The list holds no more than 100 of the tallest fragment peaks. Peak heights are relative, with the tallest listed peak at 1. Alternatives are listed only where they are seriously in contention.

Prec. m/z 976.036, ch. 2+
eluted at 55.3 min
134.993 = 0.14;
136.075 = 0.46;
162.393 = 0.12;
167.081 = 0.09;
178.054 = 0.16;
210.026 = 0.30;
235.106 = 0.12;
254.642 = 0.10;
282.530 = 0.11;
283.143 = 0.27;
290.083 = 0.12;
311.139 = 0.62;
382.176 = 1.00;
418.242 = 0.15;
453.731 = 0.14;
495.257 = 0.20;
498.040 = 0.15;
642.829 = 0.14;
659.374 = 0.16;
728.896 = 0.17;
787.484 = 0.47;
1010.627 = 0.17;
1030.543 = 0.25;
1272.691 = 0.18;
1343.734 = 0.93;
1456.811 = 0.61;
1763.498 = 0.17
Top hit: FYAIIAELQDKIQAATR
Confidence: 99%
PTMs: none | Formula: C89H143N23O26 | Share of listed intensity explained: 71% | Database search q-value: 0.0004 | From protein: Keratin, type I cytoskeletal 13 isoform X2 (LOC106587764, A0A1S3PW20) | Protein's organism: Salmo salar
Assignments: 382.176: b(3), 1343.734: y(12), 311.139: b(2), 1456.811: y(13), 787.484: y(7), 136.075: immonium Y, 283.143: a(2), 495.257: b(4), 1272.691: y(11), 728.896: y(13)^2, 659.374: y(6), 418.242: y(4), 235.106: internal-YA

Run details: The sample was taken from Salmo salar. The sample: material: skin mucus; time: 7 weeks of feeding. Proteins were proteolysed with trypsin. Tandem mass spectra were obtained on Q Exactive by means of HCD fragmentation.